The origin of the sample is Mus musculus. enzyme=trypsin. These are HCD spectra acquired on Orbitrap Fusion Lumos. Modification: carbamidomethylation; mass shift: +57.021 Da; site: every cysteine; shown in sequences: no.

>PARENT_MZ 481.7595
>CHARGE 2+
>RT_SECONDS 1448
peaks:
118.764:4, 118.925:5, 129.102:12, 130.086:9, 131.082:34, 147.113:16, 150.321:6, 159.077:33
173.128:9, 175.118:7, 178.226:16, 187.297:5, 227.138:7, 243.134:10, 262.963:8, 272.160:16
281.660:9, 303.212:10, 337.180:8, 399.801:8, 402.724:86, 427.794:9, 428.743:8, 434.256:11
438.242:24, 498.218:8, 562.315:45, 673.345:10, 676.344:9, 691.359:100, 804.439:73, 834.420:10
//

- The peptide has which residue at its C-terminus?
  Lysine (K)

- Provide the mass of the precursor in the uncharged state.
  (m/z − 1.00728) × 2 = 961.504 Da.

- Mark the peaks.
  y1 at 147.113 | y2 at 303.212 | y3 at 434.256 | y4 at 562.315 | y4++ at 281.660 | y5 at 691.359 | y6 at 804.439 | y6++ at 402.724 | y7++ at 438.242 | b2 at 159.077 | b3 at 272.160 | y1-H2O at 129.102 | y1-NH3 at 130.086 | y5-H2O at 673.345 | y5-H2O++ at 337.180 | a2 at 131.082 | int(LE) at 243.134

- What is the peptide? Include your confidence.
  SALEQMRK - firm

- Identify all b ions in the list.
  b2 and b3.